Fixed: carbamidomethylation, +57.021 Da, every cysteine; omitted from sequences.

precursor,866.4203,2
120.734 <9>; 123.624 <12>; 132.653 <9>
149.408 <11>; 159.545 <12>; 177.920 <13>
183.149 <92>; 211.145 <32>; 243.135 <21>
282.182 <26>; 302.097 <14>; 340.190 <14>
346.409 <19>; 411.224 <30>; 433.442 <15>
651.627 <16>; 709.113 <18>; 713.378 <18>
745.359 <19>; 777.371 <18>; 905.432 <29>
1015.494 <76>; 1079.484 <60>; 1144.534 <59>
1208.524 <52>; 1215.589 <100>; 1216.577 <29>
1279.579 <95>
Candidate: LEPIAESSGANNGAM(ox)VR, good, 90%
Formula: C70H118N22O27S; Backbone bonds with an ion: 7 of 16; From protein: Nucleoporin SEH1 (LOC113505304, A0A7E5WSG7); Order not fixed by the main ion series: L1-E2, G9-A10, N11-R17
Peak identities:
| m/z | ion |
|---|---|
| 777.371 | y(7) |
| 905.432 | y(9) |
| 1079.484 | y(11) |
| 1208.524 | y(12) |
| 1279.579 | y(13) |
| 745.359 | y(15)^2 |
| 243.135 | b(2) |
| 340.190 | b(3) |
| 713.378 | y(7)-CH4SO |
| 1015.494 | y(11)-CH4SO |
| 1144.534 | y(12)-CH4SO |
| 282.182 | int PIA |
| 411.224 | int EPIA |

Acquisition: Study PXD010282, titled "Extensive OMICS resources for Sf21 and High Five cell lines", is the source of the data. Organisms in this study: Spodoptera frugiperda and Trichoplusia ni. Sample conditions: strain: High Five; material: cells; extract: tryptic peptides, high pH reversed-phase prefractionated; method: MaxQuant Andromeda peak list, HCD FTMS. Proteins were subjected to digestion with trypsin. Processing: isotope clusters collapsed and converted to charge 1; other peaks left as measured.